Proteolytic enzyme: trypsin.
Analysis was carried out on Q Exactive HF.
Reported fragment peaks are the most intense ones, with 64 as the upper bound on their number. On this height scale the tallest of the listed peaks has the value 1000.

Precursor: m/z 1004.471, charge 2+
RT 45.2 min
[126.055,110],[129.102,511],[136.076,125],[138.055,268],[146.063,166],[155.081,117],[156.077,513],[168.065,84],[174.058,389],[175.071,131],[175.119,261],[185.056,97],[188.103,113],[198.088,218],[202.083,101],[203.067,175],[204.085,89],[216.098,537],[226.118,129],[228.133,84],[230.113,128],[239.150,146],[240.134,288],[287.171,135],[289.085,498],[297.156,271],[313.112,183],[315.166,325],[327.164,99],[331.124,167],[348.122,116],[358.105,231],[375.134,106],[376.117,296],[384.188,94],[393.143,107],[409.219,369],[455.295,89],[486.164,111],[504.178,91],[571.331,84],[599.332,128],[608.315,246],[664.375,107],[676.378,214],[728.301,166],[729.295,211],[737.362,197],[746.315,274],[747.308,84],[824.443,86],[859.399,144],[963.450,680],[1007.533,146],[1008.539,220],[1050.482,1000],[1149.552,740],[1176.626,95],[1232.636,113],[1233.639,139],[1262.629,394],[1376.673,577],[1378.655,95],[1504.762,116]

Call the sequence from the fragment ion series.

The precursor ion at m/z 1004.471 carries charge 2+, so its neutral mass is 2006.927 Da.

y ladder as read from the C-terminus, with water plus a proton (19.018) as the base:
y1 175.119: +156.101 = R
y? 608.315: +433.196 = a gap of unknown composition
y? 737.362: +129.047 = E
y? 963.450: +226.088 = possibly E + P
y? 1050.482: +87.032 = S
y? 1149.552: +99.070 = V
y? 1262.629: +113.077 = L/I
y? 1376.673: +114.044 = N
y? 1504.762: +128.089 = K
The last y ion falls 503.17 short of MH+, which corresponds to a gap of unknown composition

b series read N-terminus first; origin at a proton (1.007):
b1 174.058: +173.051 = M with the terminal +42.01
b2 289.085: +115.027 = D
b3 376.117: +87.032 = S
b4 504.178: +128.061 = Q
b6 746.315: +242.137 = possibly E + L/I, or K + N
b7 859.399: +113.084 = L/I

Partial sequence: [Acetyl]-MDSQKNLVS[226.088]E[433.196]R. Each L may be isoleucine.

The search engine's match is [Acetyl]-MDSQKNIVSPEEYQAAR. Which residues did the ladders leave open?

PE weighs 226.095, for the gap of 226.088.
YQAA weighs 433.196, for the gap of 433.196.
Whole peptide: calculated 2006.937 Da, measured 2006.927.

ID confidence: very likely, 90%
Explained peaks:
175.119	y_1
608.315	y_5
737.362	y_6
963.450	y_8
1050.482	y_9
1149.552	y_10
1262.629	y_11
1376.673	y_12
1504.762	y_13
174.058	b_1
289.085	b_2
376.117	b_3
504.178	b_4
746.315	b_6
859.399	b_7
358.105	b_3-H2O
486.164	b_4-H2O
728.301	b_6-H2O
729.295	b_6-NH3
146.063	a_1
348.122	a_3
175.071	int. DS-CO
185.056	int. DS-H2O
188.103	int. SQ-CO
198.088	int. SQ-H2O
203.067	int. DS
216.098	int. SQ
228.133	int. NI
313.112	int. DSQ-H2O
331.124	int. DSQ
455.295	int. KNIV
136.076	imm(Y)